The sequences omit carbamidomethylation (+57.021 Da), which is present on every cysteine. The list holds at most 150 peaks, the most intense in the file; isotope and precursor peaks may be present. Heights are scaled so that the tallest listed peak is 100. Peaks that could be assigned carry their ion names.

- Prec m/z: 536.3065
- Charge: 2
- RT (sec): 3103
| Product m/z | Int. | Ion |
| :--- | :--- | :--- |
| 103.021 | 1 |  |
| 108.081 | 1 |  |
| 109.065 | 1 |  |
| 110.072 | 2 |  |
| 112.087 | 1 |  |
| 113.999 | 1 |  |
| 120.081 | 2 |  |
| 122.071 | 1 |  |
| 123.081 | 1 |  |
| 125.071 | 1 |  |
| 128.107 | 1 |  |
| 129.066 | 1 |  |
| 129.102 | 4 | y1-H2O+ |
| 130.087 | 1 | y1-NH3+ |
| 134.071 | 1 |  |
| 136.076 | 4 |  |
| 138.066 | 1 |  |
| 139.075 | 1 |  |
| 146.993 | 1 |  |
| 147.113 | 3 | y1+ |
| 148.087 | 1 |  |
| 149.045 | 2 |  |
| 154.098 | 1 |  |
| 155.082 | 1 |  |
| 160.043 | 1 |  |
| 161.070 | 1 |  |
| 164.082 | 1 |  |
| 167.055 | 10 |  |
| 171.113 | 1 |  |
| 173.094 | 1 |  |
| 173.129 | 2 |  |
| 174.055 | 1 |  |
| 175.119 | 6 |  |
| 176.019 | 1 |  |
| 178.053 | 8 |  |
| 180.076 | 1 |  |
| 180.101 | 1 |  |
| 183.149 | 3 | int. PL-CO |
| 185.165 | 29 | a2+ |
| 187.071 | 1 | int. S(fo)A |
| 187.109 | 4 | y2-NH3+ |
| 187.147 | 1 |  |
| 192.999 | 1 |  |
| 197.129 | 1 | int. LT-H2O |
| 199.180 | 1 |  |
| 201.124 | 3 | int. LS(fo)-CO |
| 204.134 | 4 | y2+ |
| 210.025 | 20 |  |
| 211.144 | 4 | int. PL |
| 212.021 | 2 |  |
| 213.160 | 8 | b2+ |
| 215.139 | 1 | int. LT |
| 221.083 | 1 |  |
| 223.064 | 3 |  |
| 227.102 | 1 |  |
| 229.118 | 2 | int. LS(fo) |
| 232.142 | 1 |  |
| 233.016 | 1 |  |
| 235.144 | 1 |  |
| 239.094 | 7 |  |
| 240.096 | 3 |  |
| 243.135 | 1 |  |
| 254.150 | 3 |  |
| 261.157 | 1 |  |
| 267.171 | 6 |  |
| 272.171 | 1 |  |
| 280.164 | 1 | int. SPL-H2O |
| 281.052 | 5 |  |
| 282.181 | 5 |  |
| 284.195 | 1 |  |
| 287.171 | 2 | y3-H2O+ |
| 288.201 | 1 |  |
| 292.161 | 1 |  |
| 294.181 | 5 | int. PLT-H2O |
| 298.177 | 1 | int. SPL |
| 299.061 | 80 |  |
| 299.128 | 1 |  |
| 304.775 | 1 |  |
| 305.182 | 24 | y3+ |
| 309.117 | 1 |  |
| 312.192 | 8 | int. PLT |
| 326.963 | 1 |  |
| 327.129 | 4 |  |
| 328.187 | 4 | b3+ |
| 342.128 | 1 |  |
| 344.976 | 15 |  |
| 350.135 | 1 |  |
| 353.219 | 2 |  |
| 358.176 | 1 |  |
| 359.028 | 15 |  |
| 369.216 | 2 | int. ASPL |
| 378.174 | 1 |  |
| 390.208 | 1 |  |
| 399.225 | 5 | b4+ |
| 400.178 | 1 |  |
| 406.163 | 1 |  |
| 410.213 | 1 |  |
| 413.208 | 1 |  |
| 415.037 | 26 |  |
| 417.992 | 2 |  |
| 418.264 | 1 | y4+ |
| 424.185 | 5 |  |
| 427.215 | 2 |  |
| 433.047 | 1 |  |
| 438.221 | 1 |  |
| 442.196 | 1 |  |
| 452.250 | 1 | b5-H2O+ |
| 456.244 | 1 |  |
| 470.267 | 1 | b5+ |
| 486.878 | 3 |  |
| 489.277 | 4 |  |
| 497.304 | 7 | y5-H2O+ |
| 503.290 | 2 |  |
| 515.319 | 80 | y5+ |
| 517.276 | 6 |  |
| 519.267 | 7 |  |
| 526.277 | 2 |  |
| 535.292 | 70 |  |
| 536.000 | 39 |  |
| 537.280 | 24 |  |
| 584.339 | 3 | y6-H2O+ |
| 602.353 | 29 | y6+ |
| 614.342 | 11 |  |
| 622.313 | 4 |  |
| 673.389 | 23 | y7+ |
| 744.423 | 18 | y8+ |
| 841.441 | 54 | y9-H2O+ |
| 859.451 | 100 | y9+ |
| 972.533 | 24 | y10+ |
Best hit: VLS(fo)AASPLTGK
Estimated confidence: 90%
Modified residues: formylation on S3
Chemical formula: C47H82N12O16
Theoretical neutral mass: 1070.5972 Da
Precursor error: +1.2 ppm
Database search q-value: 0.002
Protein: Uncharacterized protein (CHLRE_09g405500v5, A0A2K3DF70)
Protein positions: 177-187
Precursor neutral mass: 1070.598 Da
Order not shown by the fragments: none

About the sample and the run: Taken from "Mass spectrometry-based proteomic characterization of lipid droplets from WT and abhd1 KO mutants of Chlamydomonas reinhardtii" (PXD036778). Sample from Chlamydomonas reinhardtii. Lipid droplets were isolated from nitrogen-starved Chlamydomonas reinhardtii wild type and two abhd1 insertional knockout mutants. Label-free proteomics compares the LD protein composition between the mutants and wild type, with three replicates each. Digestion of the proteins employed trypsin. Data were collected on Q Exactive HF.